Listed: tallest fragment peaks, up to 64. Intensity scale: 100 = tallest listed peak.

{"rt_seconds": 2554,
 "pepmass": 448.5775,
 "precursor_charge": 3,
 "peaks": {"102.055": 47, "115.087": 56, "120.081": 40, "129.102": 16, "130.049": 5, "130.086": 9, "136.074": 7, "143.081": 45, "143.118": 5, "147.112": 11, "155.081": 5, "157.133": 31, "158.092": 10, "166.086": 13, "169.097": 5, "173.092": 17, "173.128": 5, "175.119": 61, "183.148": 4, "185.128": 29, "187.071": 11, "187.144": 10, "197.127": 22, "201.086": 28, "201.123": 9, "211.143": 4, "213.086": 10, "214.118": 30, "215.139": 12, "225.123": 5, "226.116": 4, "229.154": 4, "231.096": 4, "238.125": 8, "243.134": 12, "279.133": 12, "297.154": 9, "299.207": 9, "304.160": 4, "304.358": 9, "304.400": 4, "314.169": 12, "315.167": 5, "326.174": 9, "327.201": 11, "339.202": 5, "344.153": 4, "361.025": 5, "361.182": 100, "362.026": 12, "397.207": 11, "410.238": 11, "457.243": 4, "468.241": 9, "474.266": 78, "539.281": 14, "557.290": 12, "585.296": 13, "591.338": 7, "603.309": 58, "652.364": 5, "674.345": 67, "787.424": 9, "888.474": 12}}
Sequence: AAALETLAELGER (prob. 99%)
Mods: none; Elemental formula: C57H98N16O21; Cleavages seen: 11 of 12; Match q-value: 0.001; Protein match: Uncharacterized protein (PCOR1329_LOCUS31797, A0ABN9SR03); Location: 499-511; Observed mass: 1342.711 Da; Order not fixed by the main ion series: none
Marked peaks: {"E immonium": 102.06, "a2": 115.09, "b2": 143.08, "int AL-CO": 157.13, "y1-NH3": 158.09, "int AE-CO": 173.09, "y1": 175.12, "int AL": 185.13, "int GE": 187.07, "int TL-CO": 187.14, "int TL-H2O": 197.13, "int AE": 201.09, "int ET-H2O": 213.09, "b3": 214.12, "int TL": 215.14, "int LE-H2O": 225.12, "int ET": 231.10, "int LE": 243.13, "a4": 299.21, "y2": 304.16, "int ALE": 314.17, "b4": 327.20, "y3-NH3": 344.15, "y3": 361.18, "y4-NH3": 457.24, "y4": 474.27, "b6-H2O": 539.28, "b6": 557.29, "y5-H2O": 585.30, "y5": 603.31, "b7-H2O": 652.36, "y6": 674.35, "y7": 787.42, "y8": 888.47}

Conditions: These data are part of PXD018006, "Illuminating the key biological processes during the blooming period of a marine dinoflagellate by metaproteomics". The biological material was derived from Prorocentrum donghaiense. Trypsin digestion, Strata-X C18 desalting, high-pH reversed-phase fractionation into 10 fractions, each analysed twice by nano-LC-MS/MS on a Q Exactive HF, data-dependent top-30 acquisition, label-free. Recorded for this sample: material: cells (field phytoplankton); setting: coastal sea, dinoflagellate bloom area; extract: tryptic peptides, high-pH reversed-phase fraction. The peptides result from digestion with trypsin. MS2 spectra: HCD, acquired on Q Exactive HF.